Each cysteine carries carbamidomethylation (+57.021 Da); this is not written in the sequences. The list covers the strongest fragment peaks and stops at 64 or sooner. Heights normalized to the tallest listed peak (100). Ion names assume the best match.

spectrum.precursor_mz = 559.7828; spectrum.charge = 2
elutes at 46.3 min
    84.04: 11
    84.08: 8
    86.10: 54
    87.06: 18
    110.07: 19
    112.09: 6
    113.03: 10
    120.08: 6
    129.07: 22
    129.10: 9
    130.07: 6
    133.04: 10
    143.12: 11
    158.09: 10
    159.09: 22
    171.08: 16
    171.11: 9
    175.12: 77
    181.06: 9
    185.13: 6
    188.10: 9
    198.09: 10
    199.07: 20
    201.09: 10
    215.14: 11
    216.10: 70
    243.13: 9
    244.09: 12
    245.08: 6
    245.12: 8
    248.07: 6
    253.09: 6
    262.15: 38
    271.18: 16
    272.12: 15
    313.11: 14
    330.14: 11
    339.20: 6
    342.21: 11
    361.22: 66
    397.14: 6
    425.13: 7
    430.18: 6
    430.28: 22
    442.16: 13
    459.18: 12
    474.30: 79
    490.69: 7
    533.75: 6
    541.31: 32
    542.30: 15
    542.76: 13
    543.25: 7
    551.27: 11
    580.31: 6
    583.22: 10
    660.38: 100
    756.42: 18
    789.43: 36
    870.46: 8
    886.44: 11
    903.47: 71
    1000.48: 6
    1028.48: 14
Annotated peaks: 175.12 y(1)+, 262.15 y(2)+, 361.22 y(3)+, 474.30 y(4)+, 660.38 y(5)+, 789.43 y(6)+, 903.47 y(7)+, 216.10 b(2)+, 330.14 b(3)+, 459.18 b(4)+, 158.09 y(1)-NH3+, 245.12 y(2)-NH3+, 886.44 y(7)-NH3+, 1000.48 y(8)-NH3+, 198.09 b(2)-H2O+, 199.07 b(2)-NH3+, 313.11 b(3)-NH3+, 442.16 b(4)-NH3+, 188.10 a(2)+, 551.27 parent-NH3++, 244.09 internal NE, 84.04 immonium E-H2O, 86.10 immonium L/I, 87.06 immonium N, 112.09 immonium R-NH3, 159.09 immonium W
Best match: TNNEWIVSR (prob. 0.99)
Modified residues: none; Chemical formula: C48H75N15O16; Monoisotopic mass: 1117.5516 Da; Precursor error: -0.5 ppm; Source protein: Beta-ketoacyl-[acyl-carrier-protein] synthase III (fabH, A0ABX6EJK7); Observed mass: 1117.551 Da

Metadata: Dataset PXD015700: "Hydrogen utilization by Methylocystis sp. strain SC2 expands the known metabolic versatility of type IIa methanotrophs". This sample is of Methylocystis hydrogenophila origin. Sample details: strain: SC2; material: cells. Peptides were produced with trypsin as the protease. Which instrument? Q Exactive.